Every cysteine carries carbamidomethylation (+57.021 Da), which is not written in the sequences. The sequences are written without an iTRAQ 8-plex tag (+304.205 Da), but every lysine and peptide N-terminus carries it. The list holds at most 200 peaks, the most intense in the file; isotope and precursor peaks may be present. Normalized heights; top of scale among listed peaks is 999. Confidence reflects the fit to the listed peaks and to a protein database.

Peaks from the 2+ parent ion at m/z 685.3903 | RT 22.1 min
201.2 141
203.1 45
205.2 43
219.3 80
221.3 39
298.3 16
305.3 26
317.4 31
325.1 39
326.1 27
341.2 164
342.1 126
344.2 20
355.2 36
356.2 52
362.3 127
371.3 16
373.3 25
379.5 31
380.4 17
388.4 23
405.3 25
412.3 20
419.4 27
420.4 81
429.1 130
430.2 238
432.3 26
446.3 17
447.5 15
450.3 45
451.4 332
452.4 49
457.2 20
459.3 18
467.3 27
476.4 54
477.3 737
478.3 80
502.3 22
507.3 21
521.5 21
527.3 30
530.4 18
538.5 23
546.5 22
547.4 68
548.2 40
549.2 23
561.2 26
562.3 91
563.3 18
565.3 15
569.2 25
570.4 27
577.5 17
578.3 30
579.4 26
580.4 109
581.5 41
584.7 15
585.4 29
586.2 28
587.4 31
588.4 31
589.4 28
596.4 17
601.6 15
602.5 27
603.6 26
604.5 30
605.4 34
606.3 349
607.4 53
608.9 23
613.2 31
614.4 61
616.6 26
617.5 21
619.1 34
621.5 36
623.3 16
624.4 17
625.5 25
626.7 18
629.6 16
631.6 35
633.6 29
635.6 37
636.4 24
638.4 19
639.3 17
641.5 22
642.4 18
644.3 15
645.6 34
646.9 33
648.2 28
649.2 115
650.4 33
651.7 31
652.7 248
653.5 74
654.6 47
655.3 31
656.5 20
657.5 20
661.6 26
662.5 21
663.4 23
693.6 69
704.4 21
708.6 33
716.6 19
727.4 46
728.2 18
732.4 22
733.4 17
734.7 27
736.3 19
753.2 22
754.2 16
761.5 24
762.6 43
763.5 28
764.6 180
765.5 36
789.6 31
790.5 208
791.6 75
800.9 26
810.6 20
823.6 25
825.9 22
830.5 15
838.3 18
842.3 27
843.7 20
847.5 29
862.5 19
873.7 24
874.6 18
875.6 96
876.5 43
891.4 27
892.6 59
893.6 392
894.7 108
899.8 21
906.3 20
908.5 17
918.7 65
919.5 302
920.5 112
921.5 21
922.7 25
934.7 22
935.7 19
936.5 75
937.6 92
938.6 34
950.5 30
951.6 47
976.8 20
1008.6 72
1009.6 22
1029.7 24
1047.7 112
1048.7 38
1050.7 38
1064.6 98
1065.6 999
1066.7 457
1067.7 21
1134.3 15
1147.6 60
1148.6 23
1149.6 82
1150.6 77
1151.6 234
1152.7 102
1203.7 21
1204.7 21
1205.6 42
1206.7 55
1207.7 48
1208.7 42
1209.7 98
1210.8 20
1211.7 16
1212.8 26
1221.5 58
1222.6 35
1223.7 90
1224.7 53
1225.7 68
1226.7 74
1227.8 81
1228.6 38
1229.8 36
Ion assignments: 451.4 y1 | 580.4 y2 | 693.6 y3 | 764.6 y4 | 893.6 y5 | 1008.6 y6 | 362.3 b1 | 477.3 b2 | 606.3 b3 | 790.5 b5 | 919.5 b6 | 562.3 y2-H2O | 875.6 y5-H2O | 588.4 b3-H2O | 452.4 y1 isotope | 478.3 b2 isotope | 563.3 y2-H2O isotope | 581.5 y2 isotope | 607.4 b3 isotope | 765.5 y4 isotope | 791.6 b5 isotope | 894.7 y5 isotope | 920.5 b6 isotope | 1009.6 y6 isotope
Candidates: {"GDEAIEK": "65%", "GDEALEK": "35%"}
I/L variants: identical fragment masses.
Measured neutral mass: 1368.766 Da

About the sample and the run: The sample was obtained from Rattus rattus. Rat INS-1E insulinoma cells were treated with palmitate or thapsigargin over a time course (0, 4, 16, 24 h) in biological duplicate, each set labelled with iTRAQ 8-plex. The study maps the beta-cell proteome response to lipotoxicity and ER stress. Sample conditions: material: INS-1E insulinoma cells; strain: INS-1E. Proteins were subjected to digestion with trypsin. Spectra from LTQ Orbitrap Velos, fragmentation method CID. MS2 resolution: low (0.5 m/z tolerance).